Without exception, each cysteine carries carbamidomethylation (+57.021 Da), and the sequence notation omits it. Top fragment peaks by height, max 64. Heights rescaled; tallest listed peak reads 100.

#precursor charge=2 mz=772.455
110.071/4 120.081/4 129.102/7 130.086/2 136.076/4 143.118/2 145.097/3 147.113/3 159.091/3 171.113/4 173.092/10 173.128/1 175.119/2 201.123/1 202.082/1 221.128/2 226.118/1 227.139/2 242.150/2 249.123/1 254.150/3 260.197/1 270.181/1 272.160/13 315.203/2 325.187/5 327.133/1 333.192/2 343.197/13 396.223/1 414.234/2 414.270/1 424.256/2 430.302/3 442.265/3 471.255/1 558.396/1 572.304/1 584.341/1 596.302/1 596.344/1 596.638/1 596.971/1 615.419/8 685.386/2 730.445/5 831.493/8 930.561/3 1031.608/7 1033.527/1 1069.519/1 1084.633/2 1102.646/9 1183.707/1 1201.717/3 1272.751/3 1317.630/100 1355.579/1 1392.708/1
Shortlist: {"TAVAVATVTN[Deamidated]GKGLIK": "confident, 99%"}
Modifications: deamidation on N10; Share of listed intensity explained: 48%
Identified fragments:
* 147.113 = y1 +K
* 260.197 = y2 +I
* 430.302 = y4 +GL
* 558.396 = y5 +K
* 615.419 = y6 +G
* 730.445 = y7 +N[Deamidated]
* 831.493 = y8 +T
* 930.561 = y9 +V
* 1031.608 = y10 +T
* 1102.646 = y11 +A
* 1201.717 = y12 +V
* 1272.751 = y13 +A
* 173.092 = b2 +TA
* 272.160 = b3 +V
* 343.197 = b4 +A
* 442.265 = b5 +V
* 129.102 = y1-H2O
* 130.086 = y1-NH3
* 1084.633 = y11-H2O
* 1183.707 = y12-H2O
* 254.150 = b3-H2O
* 325.187 = b4-H2O
* 424.256 = b5-H2O
* 596.344 = b7-H2O
* 145.097 = a2
* 315.203 = a4
* 414.270 = a5
* 143.118 = internal AV-CO
* 171.113 = internal AV
* 173.128 = internal TV-CO
* 201.123 = internal TV
* 242.150 = internal AVA
* 270.181 = internal VAV

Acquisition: Source species: Plasmodium falciparum 3D7. Sample conditions: strain: 3D7; genotype: PfMed31 HA-tagged; treatment: bait: PfMed31-HA. Enzyme used for proteolysis: trypsin. The instrument used was Q Exactive.